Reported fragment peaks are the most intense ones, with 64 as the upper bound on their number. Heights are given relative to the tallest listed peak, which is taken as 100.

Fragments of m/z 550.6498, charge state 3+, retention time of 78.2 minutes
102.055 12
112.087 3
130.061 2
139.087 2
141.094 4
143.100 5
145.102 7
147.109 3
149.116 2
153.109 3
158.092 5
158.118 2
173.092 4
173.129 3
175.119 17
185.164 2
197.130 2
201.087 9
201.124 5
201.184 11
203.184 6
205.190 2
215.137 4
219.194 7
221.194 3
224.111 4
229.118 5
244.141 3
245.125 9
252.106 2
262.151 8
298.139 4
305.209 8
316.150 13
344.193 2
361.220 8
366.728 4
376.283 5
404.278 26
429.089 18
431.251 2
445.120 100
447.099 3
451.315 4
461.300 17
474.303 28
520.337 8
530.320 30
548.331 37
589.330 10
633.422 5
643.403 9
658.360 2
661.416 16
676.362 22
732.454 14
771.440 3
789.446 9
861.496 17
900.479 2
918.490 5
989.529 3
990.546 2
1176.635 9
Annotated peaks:
102.055,imm. E
112.087,imm. R-NH3
158.092,y1-NH3
173.092,int. AE-CO
173.129,int. SI-CO
175.119,y1
201.087,int. AE
201.124,int. SI
229.118,int. DL
244.141,y2-H2O
245.125,y2-NH3
262.151,y2
298.139,int. LSD-H2O
305.209,whole tag
316.150,int. LSD
344.193,y3-NH3
361.220,y3
376.283,a1
404.278,b1
461.300,b2
474.303,y4
520.337,a3
530.320,b3-H2O
548.331,b3
589.330,y5
633.422,a4
643.403,b4-H2O
658.360,y6-H2O
661.416,b4
676.362,y6
732.454,b5
771.440,y7-H2O
789.446,y7
861.496,b6
900.479,y8-H2O
918.490,y8
989.529,y9
990.546,y9 M+1
1176.635,b9
Assignment: [iTRAQ8plex]-VGSIAELSDLVSR
Confidence in the match: 0.99
Also possible: -
Mods: an iTRAQ 8-plex tag on the N-terminus | Elemental formula: C64[13C]7H124N19[15N]O24 | Monoisotopic mass: 1648.9303 Da | Explained intensity: 66% | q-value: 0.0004 | Residues whose order the peaks leave open: none

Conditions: The sample under study is from Rattus rattus. Experimental condition: material: INS-1E insulinoma cells; strain: INS-1E. enzyme=trypsin. MS instrument: LTQ Orbitrap Velos | fragmentation: HCD.